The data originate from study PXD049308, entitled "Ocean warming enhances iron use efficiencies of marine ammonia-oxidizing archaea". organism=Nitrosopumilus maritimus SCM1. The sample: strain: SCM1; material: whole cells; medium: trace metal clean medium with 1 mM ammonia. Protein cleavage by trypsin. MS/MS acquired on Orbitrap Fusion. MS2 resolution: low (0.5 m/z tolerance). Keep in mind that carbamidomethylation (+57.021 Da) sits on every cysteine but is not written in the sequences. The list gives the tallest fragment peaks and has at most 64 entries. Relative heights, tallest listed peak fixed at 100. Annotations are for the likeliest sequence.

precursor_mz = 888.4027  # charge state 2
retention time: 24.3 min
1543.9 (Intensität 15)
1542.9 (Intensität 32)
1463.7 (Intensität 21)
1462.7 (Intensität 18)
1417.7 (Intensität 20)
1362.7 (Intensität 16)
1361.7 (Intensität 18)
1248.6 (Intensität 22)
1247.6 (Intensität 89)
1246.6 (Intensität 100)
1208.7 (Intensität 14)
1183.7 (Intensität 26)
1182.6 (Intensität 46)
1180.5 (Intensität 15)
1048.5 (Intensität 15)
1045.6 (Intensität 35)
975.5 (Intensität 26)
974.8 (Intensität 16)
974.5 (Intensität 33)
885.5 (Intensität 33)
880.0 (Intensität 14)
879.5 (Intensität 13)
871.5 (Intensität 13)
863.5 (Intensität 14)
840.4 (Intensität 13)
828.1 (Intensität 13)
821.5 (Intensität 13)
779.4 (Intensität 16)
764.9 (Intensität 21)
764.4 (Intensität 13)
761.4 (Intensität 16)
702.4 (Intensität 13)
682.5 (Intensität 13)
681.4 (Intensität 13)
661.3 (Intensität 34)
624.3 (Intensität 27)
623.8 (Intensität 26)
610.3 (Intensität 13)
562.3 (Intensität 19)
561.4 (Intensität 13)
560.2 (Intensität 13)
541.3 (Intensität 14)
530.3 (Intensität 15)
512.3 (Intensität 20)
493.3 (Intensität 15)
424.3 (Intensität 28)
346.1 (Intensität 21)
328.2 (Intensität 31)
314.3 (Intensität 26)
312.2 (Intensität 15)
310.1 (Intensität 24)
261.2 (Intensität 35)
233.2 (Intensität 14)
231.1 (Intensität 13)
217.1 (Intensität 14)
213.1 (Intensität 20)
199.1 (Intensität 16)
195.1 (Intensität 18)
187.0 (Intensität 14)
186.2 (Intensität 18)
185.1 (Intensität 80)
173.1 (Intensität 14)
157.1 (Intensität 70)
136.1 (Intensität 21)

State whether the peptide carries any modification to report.
Yes. The peptide carries the following: oxidation on M10.

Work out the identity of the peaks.
| m/z | ion |
|---|---|
| 261.2 | y2 +NK |
| 424.3 | y3 +Y |
| 610.3 | y4 +W |
| 681.4 | y5 +A |
| 885.5 | y7 +GM[Oxidation] |
| 1048.5 | y8 +Y |
| 1246.6 | y10 +PT |
| 623.8 | y10^2 |
| 1361.7 | y11 +D |
| 1462.7 | y12 +T |
| 185.1 | b2 +AI |
| 314.3 | b3 +E |
| 530.3 | b5 +TD |
| 512.3 | b5-H2O |
| 157.1 | a2 |
| 863.5 | a8 |
| 879.5 | precursor-H2O^2 |
| 136.1 | immonium Y |
| 1247.6 | y10 M+1 |
| 1362.7 | y11 M+1 |

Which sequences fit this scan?
* AIETDPTYGM[Oxidation]AWYNK: almost certain

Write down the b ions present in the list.
b2, b3 and b5.

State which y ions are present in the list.
y2, y3, y4, y5, y7, y8, y10, y11 and y12.

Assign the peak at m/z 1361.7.
For m/z 1361.7, the assignment is y11: the last 11 residues (DPTYGMAWYNK), charge 1+.

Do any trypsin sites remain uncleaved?
It has none.